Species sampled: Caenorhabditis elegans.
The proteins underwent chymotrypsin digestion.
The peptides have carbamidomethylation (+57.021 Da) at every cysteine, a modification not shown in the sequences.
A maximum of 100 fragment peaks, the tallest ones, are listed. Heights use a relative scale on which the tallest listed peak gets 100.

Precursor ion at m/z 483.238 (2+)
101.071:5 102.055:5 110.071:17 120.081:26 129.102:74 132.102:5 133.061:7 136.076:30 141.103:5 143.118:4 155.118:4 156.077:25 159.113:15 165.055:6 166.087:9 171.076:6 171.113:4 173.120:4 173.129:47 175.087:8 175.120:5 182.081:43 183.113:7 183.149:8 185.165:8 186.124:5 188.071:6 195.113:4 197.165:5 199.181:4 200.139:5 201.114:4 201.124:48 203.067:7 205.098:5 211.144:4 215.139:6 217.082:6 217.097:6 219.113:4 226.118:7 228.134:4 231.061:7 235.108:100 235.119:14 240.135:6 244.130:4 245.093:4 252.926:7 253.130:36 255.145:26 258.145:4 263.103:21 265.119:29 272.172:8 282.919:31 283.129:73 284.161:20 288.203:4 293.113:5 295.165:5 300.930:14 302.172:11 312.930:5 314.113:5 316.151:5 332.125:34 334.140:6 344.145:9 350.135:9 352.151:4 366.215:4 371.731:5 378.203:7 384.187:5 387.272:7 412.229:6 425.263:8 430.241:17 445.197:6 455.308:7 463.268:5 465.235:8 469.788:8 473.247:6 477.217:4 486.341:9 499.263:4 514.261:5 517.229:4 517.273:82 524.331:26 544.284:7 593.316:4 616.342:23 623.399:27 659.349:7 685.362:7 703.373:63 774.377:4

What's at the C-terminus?
It is arginine (R).

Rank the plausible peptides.
DFSVSGTPR
Match probability: 99%

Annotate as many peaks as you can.
175.120 y1; 272.172 y2; 430.241 y4; 517.273 y5; 616.342 y6; 703.373 y7; 263.103 b2; 350.135 b3; 255.145 y2-NH3; 412.229 y4-H2O; 499.263 y5-H2O; 685.362 y7-H2O; 245.093 b2-H2O; 332.125 b3-H2O; 235.108 a2; 226.118 internal-VSG-H2O; 244.130 internal-VSG; 120.081 imm(F)

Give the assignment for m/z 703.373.
That's y7 at m/z 703.373, in other words the last 7 residues (SVSGTPR), charge 1+.